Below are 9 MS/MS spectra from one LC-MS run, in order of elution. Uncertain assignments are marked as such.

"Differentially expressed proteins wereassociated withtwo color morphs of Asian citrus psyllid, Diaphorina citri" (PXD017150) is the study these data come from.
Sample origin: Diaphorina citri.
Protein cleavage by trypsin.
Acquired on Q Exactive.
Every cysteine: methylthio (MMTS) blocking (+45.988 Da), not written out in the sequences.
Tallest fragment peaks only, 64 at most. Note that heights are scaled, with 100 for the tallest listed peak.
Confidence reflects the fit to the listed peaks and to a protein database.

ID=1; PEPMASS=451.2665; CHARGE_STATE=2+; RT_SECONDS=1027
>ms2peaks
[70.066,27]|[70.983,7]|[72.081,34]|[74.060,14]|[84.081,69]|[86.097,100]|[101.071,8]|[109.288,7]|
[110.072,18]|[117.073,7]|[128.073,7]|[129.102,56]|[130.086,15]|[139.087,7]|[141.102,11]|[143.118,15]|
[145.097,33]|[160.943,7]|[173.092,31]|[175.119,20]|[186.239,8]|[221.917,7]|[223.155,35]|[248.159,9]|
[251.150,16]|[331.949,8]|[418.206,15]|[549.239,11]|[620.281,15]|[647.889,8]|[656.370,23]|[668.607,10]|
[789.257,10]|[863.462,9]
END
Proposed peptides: unknown

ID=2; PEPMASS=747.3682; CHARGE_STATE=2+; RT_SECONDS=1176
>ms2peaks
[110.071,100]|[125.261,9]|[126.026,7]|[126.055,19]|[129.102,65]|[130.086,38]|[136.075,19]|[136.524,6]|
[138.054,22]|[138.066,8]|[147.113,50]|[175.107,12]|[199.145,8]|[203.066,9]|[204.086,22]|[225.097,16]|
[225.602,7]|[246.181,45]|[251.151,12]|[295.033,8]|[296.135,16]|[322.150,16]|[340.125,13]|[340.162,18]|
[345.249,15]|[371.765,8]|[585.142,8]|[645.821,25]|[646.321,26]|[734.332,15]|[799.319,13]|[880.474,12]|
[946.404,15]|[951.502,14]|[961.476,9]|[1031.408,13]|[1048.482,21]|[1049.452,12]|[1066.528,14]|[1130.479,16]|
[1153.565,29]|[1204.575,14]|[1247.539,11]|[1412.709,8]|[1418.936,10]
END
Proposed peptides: no peptide assigned

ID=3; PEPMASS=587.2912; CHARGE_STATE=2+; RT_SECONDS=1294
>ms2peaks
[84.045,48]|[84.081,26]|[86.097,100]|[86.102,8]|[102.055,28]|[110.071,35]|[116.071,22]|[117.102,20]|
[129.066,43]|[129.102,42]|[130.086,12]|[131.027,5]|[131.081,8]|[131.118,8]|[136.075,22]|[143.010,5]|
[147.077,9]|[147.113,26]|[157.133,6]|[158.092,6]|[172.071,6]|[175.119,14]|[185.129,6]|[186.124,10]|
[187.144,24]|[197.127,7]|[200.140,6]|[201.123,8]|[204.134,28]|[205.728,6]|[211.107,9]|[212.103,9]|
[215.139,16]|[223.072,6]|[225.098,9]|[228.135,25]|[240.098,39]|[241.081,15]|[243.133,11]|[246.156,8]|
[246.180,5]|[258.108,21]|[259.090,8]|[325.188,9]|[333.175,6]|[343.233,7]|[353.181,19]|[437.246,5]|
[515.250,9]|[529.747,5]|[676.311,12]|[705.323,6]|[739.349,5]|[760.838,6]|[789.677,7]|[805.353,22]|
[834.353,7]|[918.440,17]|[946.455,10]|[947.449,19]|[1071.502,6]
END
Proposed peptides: unidentified

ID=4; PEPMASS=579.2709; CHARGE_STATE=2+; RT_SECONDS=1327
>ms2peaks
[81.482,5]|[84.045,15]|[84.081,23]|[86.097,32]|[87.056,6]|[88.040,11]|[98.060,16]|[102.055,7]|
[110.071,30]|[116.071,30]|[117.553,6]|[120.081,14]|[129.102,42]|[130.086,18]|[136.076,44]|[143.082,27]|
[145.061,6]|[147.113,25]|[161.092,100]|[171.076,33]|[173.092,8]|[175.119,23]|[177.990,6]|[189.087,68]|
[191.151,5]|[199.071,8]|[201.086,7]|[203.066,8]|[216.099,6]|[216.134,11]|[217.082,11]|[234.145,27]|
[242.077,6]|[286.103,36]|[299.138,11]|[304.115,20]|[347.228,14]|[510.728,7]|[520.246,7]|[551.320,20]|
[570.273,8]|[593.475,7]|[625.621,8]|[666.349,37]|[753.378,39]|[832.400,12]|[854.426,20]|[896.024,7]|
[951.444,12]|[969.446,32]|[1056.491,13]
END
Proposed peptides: no confident match

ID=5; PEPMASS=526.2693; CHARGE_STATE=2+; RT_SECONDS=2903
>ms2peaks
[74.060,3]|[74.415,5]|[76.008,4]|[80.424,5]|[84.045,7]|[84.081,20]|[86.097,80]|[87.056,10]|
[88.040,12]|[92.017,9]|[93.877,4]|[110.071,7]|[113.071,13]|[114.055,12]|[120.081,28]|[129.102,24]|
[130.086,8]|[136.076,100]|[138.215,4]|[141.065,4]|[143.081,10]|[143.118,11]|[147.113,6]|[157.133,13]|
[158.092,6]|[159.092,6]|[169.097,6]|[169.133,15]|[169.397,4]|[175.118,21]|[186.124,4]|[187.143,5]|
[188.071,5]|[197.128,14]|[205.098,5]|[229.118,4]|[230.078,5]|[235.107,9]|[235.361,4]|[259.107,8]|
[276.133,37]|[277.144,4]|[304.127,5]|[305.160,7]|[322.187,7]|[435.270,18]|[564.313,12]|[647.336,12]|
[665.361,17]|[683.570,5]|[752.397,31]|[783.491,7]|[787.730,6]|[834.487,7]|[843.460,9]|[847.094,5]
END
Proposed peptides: no reliable match

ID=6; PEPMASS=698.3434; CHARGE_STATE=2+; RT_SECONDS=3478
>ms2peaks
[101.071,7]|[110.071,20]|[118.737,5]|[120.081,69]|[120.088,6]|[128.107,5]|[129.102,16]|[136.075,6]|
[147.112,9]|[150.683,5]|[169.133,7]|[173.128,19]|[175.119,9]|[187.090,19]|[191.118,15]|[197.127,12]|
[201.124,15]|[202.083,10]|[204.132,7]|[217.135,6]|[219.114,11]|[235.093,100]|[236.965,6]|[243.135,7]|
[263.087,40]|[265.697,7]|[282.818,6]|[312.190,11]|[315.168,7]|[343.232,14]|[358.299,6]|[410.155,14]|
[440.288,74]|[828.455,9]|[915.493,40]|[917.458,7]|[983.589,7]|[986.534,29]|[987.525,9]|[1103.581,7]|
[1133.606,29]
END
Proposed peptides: unidentified

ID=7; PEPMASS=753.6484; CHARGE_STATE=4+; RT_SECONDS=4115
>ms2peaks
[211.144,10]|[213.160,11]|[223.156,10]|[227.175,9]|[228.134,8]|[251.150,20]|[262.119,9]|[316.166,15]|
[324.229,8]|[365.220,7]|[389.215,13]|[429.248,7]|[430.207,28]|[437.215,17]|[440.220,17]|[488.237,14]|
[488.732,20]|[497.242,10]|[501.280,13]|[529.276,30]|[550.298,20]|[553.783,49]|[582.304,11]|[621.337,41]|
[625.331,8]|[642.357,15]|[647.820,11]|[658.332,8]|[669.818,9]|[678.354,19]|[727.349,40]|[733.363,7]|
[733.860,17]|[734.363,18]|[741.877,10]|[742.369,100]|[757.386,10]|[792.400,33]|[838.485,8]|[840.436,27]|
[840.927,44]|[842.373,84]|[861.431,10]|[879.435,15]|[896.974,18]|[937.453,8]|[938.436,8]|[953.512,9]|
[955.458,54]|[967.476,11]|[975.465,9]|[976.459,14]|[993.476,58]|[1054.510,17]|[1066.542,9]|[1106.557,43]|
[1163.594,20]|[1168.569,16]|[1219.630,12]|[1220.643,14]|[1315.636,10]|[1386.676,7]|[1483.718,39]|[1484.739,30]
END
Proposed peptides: unknown

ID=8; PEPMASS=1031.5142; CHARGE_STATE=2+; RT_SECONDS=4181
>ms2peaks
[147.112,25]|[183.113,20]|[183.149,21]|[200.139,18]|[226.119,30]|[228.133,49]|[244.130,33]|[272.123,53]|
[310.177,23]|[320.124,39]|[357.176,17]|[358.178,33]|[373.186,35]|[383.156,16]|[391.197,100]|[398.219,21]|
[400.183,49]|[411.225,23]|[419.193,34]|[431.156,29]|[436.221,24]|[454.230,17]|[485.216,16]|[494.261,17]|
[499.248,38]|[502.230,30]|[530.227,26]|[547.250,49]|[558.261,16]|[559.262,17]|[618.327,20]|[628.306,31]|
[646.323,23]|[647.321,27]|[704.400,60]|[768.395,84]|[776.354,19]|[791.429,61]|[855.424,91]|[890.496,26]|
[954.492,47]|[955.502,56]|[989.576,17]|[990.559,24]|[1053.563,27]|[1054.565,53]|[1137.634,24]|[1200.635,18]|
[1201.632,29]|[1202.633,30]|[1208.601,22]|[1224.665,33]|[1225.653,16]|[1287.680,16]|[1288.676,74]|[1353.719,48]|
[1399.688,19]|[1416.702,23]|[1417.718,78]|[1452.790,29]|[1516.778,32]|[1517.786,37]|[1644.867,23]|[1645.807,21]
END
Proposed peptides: unknown

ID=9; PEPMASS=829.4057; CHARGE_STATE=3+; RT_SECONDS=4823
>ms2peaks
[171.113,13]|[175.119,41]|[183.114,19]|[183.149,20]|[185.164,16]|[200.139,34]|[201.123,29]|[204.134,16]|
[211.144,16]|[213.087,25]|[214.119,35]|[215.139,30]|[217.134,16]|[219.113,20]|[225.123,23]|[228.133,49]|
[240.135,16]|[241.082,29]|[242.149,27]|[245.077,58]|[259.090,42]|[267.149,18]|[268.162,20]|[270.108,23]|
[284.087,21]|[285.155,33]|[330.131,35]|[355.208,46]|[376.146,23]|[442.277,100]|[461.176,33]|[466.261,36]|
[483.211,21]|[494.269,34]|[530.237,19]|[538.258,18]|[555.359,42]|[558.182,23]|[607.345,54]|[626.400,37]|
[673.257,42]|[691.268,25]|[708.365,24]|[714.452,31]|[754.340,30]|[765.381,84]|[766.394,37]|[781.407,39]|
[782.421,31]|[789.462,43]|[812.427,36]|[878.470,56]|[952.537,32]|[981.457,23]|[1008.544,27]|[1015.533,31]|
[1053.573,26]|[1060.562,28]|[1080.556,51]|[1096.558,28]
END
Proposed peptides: {"LPPDALPGDLAGQDCVLGLEFSGR": "90%"}
Precursor mass error: -1.1 ppm
Protein match: Fatty acid synthase-like (LOC103517026, A0A3Q0J9G2)
Position in protein: 7-30
Labelled peaks:
175.119,y(1)
183.149,a(2)
211.144,b(2)
607.345,b(6)
708.365,y(6)
765.381,y(7)
878.470,y(8)
1060.562,b(11)